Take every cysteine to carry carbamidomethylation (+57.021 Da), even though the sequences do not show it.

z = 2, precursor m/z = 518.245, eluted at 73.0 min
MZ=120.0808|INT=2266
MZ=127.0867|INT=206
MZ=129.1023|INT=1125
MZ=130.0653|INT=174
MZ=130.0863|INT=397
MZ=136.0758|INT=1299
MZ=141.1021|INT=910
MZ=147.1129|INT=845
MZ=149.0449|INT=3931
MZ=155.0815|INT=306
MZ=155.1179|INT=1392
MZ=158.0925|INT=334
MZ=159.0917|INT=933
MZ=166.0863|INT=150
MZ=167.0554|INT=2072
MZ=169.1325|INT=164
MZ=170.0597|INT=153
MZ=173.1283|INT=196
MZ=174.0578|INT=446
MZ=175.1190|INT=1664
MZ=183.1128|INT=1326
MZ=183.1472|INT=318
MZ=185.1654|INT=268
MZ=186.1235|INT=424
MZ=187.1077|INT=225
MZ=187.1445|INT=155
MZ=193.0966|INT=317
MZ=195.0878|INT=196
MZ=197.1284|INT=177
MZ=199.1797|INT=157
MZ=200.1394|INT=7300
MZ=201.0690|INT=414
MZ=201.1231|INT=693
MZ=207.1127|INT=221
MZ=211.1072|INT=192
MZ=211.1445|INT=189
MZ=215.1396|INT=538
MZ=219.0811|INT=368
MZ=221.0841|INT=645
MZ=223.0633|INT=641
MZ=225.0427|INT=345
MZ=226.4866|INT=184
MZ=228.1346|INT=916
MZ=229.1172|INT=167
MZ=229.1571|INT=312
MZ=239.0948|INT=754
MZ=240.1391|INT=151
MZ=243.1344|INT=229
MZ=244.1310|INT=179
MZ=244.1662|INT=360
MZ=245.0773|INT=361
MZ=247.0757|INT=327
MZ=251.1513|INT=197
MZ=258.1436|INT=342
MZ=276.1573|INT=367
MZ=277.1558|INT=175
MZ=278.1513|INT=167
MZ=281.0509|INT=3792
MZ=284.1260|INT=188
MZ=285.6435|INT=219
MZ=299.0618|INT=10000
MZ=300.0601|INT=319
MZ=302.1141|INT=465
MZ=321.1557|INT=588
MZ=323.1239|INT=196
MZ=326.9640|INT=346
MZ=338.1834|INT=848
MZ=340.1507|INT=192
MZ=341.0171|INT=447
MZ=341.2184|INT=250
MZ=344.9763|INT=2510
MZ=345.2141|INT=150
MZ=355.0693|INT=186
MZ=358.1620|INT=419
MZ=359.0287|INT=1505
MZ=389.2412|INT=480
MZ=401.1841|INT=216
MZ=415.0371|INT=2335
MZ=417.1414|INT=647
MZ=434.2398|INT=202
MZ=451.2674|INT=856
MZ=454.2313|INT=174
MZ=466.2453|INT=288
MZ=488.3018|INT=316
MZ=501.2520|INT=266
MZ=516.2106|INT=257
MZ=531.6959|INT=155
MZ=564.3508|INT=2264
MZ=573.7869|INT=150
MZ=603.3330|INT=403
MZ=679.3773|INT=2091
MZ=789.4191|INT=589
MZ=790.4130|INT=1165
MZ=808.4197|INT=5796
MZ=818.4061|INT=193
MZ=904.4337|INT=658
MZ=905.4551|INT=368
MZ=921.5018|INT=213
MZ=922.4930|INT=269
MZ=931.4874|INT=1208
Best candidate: MDWDVLEK 90%
Calculated mass: 1034.4743 Da
Neutral mass: 1034.475 Da
Annotated peaks:
129.1023  y_1-H2O
130.0863  y_1-NH3
147.1129  y_1
159.0917  Imm-W
219.0811  a_2
247.0757  b_2
258.1436  y_2-H2O
276.1573  y_2
389.2412  y_3
488.3018  y_4
603.3330  y_5
789.4191  y_6
904.4337  y_7

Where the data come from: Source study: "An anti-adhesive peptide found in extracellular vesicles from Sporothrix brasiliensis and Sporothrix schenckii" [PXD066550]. The sample was obtained from Sporothrix sp. The proteins underwent trypsin digestion. Precursors were fragmented using HCD; instrument: Orbitrap Exploris 480.